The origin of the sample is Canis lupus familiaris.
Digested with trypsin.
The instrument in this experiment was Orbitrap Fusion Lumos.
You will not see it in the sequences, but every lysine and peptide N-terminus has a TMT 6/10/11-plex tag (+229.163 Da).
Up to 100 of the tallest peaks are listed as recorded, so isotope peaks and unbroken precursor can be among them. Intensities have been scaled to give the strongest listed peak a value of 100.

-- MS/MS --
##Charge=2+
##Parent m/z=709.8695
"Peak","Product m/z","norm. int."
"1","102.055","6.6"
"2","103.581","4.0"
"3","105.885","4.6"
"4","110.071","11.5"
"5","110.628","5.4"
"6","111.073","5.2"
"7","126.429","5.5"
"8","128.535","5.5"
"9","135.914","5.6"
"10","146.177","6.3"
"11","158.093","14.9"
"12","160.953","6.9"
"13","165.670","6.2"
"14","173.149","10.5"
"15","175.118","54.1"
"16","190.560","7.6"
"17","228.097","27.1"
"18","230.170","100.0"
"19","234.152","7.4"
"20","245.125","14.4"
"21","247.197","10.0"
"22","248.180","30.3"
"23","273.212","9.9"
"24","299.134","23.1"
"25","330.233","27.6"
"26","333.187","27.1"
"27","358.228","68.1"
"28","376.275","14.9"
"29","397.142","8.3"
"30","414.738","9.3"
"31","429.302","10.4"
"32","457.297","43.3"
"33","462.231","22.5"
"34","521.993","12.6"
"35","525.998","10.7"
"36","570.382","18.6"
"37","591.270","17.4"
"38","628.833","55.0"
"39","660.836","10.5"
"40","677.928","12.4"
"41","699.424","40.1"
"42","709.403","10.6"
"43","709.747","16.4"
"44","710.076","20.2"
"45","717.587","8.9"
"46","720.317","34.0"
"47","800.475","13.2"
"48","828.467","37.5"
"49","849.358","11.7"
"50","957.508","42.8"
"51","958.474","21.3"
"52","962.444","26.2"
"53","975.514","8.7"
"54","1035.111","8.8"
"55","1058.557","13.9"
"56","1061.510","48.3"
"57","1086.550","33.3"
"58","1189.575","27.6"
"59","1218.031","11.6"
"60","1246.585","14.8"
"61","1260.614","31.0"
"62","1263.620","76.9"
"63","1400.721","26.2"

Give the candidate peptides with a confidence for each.
1) QVLEEEEASR, 99%

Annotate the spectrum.
y1 (175.118), y3 (333.187), y4 (462.231), y5 (591.270), y6 (720.317), y7 (849.358), y8 (962.444), y9 (1061.510), b1 (358.228), b2 (457.297), b3 (570.382), b4 (699.424), b5 (828.467), b6 (957.508), b7 (1086.550), y1-NH3 (158.093), y2-NH3 (245.125), a1 (330.233), a2 (429.302), a5 (800.475), a7 (1058.557), imm. E (102.055), intact tag (230.170)

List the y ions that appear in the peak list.
y1, y3, y4, y5, y6, y7, y8 and y9.